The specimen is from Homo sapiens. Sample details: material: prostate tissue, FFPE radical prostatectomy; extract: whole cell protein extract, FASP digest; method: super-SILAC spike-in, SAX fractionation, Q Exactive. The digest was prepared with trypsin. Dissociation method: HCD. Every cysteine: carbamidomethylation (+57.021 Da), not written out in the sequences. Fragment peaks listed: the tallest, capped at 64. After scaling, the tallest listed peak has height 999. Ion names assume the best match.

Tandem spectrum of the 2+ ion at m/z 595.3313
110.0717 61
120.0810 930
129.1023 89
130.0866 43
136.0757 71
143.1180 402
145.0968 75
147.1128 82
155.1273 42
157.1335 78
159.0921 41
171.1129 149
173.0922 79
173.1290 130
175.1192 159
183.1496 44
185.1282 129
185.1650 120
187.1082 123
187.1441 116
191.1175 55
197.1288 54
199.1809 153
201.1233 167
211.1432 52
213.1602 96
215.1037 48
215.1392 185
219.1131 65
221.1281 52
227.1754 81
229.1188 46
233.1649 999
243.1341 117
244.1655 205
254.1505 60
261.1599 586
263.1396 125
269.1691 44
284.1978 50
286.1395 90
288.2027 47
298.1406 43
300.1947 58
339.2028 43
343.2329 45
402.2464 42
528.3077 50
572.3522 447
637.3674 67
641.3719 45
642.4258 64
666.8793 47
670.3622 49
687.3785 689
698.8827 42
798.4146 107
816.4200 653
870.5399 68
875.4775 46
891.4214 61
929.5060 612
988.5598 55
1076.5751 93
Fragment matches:
y1 +R 175.1192
y2 +L 288.2027
y3 +N 402.2464
y5 +GL 572.3522
y6 +N[+0.9840] 687.3785
y7 +E 816.4200
y8 +L 929.5060
y9 +F 1076.5751
b2 +LF 261.1599
y7-18 798.4146
a2 233.1649
internal GL-28 143.1180
internal GL 171.1129
internal LE-28 215.1392
internal LE 243.1341
internal N[+0.9840]GL 286.1395
immonium F 120.0810
Interpretation: LFLEN[+0.9840]GLNLR, probability 99%
Calculated mass: 1188.6503 Da | Cleavages seen: 8 of 9 | Taxon: Homo sapiens | Measured neutral mass: 1188.648 Da | Order taken from the database: G6-L7